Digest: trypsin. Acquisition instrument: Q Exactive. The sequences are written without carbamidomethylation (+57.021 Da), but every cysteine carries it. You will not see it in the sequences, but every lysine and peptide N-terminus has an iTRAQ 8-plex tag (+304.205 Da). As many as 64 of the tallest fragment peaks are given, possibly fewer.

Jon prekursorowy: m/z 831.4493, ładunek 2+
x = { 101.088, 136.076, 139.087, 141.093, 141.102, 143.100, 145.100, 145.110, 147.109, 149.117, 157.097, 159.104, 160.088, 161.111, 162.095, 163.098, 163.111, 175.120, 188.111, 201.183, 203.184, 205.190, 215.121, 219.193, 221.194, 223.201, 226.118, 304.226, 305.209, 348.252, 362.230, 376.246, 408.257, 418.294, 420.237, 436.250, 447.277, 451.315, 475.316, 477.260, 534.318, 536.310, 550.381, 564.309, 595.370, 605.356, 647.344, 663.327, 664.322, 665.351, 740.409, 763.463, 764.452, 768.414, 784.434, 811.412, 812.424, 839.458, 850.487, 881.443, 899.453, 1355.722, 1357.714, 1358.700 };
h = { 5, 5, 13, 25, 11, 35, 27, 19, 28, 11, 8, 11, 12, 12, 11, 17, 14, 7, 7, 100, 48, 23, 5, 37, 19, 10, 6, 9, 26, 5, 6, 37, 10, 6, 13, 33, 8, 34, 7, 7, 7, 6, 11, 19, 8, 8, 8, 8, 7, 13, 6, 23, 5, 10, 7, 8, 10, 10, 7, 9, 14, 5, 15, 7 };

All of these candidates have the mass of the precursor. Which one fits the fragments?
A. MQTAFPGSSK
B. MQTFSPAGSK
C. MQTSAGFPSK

Which one? B, MQTFSPAGSK.

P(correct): 0.90
Peak labels: y1 at 451.315 | b1 at 436.250 | whole tag at 305.209 | y5 at 763.463 | b2 at 564.309 | b5 at 899.453 | b3 at 665.351 | b4 at 812.424 | a1 at 408.257 | b5-H2O at 881.443 | y3 at 595.370 | b3-H2O at 647.344 | y6 at 850.487 | a2 at 536.310 | internal-PAG at 226.118